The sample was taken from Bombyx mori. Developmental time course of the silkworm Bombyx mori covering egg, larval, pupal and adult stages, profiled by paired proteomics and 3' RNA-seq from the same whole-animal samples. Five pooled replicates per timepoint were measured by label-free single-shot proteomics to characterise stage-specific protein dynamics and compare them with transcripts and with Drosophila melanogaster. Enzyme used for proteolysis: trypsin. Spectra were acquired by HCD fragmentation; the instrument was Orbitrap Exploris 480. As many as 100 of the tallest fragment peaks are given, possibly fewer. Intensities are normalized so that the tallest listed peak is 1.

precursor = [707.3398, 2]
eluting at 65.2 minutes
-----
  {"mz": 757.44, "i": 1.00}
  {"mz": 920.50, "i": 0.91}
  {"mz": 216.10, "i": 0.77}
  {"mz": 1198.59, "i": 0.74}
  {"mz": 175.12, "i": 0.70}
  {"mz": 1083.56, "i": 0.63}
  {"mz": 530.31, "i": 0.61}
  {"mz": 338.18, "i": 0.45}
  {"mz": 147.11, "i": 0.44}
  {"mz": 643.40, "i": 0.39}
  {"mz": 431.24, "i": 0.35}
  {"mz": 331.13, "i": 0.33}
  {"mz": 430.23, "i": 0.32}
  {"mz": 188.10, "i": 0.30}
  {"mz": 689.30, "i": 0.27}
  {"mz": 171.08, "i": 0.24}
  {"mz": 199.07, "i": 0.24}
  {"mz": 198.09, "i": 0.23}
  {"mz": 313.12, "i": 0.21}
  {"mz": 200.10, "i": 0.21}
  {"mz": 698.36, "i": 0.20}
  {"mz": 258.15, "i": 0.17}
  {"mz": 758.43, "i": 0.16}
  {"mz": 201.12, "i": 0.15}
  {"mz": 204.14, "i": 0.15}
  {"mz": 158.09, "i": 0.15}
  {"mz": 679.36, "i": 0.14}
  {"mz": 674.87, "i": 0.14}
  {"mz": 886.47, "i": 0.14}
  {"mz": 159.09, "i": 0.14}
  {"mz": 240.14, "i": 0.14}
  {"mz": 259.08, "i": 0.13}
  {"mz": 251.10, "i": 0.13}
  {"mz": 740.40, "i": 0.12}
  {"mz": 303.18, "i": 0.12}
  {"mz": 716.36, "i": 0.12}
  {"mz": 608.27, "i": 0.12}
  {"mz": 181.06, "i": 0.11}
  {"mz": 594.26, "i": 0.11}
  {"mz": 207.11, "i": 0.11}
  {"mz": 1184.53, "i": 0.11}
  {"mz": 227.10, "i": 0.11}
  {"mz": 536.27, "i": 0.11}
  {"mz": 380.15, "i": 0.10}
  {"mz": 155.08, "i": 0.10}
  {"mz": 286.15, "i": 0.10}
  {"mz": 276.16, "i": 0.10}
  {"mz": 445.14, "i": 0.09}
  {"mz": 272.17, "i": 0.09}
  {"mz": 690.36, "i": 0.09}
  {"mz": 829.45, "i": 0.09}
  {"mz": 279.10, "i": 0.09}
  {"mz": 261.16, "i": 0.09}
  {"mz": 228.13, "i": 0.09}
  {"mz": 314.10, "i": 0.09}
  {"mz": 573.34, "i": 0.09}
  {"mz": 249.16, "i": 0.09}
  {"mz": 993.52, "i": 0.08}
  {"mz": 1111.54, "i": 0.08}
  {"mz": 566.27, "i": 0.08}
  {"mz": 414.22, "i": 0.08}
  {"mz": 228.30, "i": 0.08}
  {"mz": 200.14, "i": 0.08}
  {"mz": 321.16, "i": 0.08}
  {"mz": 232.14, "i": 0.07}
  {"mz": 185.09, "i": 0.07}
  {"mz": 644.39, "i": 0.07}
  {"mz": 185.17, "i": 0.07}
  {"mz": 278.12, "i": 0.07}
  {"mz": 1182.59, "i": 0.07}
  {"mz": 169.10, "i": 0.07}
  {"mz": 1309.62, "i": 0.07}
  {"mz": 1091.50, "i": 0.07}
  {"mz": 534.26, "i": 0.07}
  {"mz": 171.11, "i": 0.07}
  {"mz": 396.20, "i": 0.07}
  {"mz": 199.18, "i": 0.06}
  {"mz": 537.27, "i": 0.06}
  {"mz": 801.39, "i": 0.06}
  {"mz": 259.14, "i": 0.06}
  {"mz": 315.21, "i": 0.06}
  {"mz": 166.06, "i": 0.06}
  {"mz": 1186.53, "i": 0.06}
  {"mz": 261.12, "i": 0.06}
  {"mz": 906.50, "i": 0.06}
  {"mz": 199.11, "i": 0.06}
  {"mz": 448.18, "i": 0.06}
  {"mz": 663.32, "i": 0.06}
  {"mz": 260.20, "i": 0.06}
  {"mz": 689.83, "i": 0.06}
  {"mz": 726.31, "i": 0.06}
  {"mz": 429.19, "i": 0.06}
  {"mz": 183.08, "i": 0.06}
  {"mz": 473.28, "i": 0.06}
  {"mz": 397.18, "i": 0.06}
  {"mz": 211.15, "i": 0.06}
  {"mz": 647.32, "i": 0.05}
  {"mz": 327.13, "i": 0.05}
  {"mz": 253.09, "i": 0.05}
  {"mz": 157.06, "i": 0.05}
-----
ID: NTDYYNLVQQR
ID confidence: 99%
Mods: none
Chemical formula: C61H92N18O21
Monoisotopic mass: 1412.6684 Da
Explained intensity: 51%
Bond coverage: 9 of 10
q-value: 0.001
Observed mass: 1412.665 Da
Fragment annotation: y(1) (175.12), y(2) (303.18), y(3) (431.24), y(4) (530.31), y(5) (643.40), y(6) (757.44), y(7) (920.50), y(8) (1083.56), y(9) (1198.59), b(2) (216.10), b(3) (331.13), y(1)-NH3 (158.09), y(2)-NH3 (286.15), y(3)-NH3 (414.22), b(2)-H2O (198.09), b(2)-NH3 (199.07), b(3)-H2O (313.12), b(3)-NH3 (314.10), a(2) (188.10), int NL-CO (200.14), int NL (228.13), int DY-CO (251.10), int YN (278.12), int DY (279.10)